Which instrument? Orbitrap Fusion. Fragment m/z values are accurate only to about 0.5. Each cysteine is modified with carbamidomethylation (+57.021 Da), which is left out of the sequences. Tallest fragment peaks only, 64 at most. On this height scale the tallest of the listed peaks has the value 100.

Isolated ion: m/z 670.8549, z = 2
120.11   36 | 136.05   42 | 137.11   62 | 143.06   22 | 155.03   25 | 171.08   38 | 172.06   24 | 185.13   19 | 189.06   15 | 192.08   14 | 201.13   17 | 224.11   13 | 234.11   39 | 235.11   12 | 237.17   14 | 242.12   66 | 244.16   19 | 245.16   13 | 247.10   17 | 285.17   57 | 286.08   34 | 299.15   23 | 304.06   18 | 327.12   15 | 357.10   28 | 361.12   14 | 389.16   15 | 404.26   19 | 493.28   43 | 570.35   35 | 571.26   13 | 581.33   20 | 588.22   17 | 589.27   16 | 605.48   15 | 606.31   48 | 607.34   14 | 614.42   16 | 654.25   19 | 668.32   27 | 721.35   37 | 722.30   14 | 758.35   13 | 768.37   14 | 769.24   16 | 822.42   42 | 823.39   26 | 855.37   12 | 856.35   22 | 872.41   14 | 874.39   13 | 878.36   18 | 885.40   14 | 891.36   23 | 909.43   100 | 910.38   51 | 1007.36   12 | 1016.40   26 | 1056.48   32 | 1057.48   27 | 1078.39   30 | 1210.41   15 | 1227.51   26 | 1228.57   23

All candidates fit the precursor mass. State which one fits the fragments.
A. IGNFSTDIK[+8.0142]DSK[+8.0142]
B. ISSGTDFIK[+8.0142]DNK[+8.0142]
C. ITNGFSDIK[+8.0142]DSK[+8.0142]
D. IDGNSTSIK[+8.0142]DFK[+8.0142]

A, IGNFSTDIK[+8.0142]DSK[+8.0142]. Totals of matched b and y ions: 14 for A, 5 for B, 10 for C and 5 for D.

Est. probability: 0.99
What each peak is: 909.43 (y8) | 242.12 (y2) | 137.11 (y1-H2O) | 285.17 (b3) | 910.38 (y8 isotope) | 606.31 (y5) | 493.28 (y4) | 822.42 (y7) | 171.08 (b2) | 721.35 (y6) | 120.11 (Imm-F) | 1056.48 (y9) | 357.10 (y3) | 1227.51 (y11) | 823.39 (y7 isotope) | 155.03 (y1) | 1228.57 (y11 isotope) | 143.06 (a2) | 404.26 (a4) | 614.42 (y11++) | 722.30 (y6 isotope) | 361.12 (y6++) | 607.34 (y5 isotope) | 224.11 (y2-H2O)